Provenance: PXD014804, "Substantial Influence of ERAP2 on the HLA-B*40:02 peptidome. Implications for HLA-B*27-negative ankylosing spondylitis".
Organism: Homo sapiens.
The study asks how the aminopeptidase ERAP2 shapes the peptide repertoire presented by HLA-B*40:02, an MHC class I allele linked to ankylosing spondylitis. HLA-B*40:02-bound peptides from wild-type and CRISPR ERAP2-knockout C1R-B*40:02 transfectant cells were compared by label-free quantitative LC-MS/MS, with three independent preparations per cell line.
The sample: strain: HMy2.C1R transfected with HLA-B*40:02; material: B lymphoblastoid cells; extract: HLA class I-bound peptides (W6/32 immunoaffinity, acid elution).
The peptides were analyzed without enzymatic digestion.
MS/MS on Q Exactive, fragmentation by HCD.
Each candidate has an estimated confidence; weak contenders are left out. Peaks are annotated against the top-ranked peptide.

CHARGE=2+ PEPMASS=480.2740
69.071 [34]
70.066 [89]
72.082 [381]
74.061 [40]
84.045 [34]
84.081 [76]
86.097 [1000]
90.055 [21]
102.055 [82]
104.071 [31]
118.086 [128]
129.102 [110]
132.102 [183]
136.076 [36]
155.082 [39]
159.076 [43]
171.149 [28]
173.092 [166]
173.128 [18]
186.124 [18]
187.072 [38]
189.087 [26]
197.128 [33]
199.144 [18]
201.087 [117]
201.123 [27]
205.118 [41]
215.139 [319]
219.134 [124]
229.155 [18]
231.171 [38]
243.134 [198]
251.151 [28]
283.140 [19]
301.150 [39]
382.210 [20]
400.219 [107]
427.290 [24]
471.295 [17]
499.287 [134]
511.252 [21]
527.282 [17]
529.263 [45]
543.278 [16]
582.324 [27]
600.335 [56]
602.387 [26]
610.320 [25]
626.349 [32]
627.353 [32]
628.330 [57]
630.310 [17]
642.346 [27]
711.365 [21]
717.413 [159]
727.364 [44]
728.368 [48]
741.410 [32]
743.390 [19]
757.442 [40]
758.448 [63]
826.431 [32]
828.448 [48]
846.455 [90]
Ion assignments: immonium V 72.082 | immonium T 74.061 | immonium E-H2O 84.045 | immonium K-NH3 84.081 | immonium L/I 86.097 | immonium E 102.055 | y1 118.086 | internal VV-CO 171.149 | internal GK 186.124 | internal VV 199.144 | y2-H2O 201.123 | a2 215.139 | y2 219.134 | b2 243.134 | internal DGK 301.150 | internal DGKV 400.219 | b5 543.278 | y6 602.387 | b6 642.346 | y7 717.413 | b7 741.410 | y8-H2O 828.448 | y8 846.455
Rank 1: IEDGKVVTV - 99%
Elemental formula: C42H74N10O15
Error: -0.1 ppm
Matched intensity: 61%
Backbone bonds with an ion: 7 of 8
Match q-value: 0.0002
Protein: Nuclear migration protein nudC (NUDC, Q9Y266)
Position in protein: 235-243
Organism: Homo sapiens
Order not shown by the fragments: G4-K5